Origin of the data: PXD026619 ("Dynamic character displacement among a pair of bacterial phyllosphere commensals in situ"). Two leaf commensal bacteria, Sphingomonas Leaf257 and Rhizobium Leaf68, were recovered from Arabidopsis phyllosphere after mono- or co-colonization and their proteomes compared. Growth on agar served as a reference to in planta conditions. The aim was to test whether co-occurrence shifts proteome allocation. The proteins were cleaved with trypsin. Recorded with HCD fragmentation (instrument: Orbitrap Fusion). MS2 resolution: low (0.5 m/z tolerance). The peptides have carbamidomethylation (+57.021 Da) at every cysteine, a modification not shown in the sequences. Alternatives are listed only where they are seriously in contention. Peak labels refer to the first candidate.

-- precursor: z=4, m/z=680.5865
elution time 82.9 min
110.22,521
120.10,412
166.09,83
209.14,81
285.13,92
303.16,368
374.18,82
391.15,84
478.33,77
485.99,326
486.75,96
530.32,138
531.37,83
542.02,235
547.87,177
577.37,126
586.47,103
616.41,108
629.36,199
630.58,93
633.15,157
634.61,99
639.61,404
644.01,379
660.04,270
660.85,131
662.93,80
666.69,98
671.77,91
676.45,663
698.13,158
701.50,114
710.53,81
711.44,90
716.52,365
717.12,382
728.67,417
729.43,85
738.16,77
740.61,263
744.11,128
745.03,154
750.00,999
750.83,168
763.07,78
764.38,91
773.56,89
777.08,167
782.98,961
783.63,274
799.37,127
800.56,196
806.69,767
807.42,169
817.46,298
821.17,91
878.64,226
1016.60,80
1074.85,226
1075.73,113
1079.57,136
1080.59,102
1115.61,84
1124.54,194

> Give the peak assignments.
166.09: y1 | 303.16: y2 | 374.18: y3 | 616.41: y11^2+ | 660.04: y12^2+ | 728.67: y13^2+ | 485.99: y13^3+ | 764.38: y14^2+ | 821.17: y15^2+ | 547.87: y15^3+ | 878.64: y16^2+ | 530.32: b4 | 716.52: b6 | 817.46: b7 | 1079.57: b9 | 701.50: b12^2+ | 745.03: b13^2+ | 1074.85: b19^2+ | 717.12: b19^3+ | 750.00: b20^3+ | 782.98: b21^3+ | 806.69: b22^3+ | 285.13: y2-18 | 799.37: b7-18 | 629.36: y6 or b5 | 676.45: parent-18^4+ | 110.22: immonium H | 120.10: immonium F | 1080.59: b9 isotope

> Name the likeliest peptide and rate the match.
LRMEVSTFDNAHSFRPMAGVVAHF
Conf.: very strong, 99%

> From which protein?
Opacity protein (N4G62_08545, A0ABU5LQ67, Sphingomonas sanguinis), residues 190 to 213.